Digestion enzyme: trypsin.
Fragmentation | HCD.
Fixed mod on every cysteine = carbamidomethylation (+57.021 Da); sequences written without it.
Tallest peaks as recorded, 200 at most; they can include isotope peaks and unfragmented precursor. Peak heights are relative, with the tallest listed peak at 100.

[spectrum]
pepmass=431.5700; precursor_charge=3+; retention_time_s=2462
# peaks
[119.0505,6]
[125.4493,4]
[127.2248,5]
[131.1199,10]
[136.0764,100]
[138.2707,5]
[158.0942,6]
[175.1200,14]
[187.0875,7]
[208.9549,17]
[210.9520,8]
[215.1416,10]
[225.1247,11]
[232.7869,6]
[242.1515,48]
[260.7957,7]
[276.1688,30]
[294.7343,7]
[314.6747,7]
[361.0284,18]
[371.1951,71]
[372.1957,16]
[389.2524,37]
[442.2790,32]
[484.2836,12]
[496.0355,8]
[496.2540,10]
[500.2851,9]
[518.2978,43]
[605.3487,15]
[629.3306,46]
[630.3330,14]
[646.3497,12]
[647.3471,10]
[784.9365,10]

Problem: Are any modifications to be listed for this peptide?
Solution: No, there is none to report.

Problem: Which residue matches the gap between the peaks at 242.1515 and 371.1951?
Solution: The peaks are 129.0436 apart, matching glutamate (E) with residue mass 129.0426.

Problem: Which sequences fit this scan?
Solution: LQEIYQELTR (99%)

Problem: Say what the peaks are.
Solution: 136.0764 = imm(Y), 158.0942 = y1-NH3, 175.1200 = y1, 215.1416 = int(LT), 225.1247 = b2-NH3, 242.1515 = b2, 276.1688 = y2, 314.6747 = y5-H2O++, 371.1951 = b3, 372.1957 = b3 13C, 389.2524 = y3, 484.2836 = b4, 500.2851 = y4-H2O, 518.2978 = y4, 629.3306 = b5-H2O, 630.3330 = b5-H2O 13C, 646.3497 = y5, 647.3471 = y5 13C

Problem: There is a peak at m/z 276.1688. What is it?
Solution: The peak at m/z 276.1688 is the ion y2, which here means the last 2 residues (TR), charge 1+.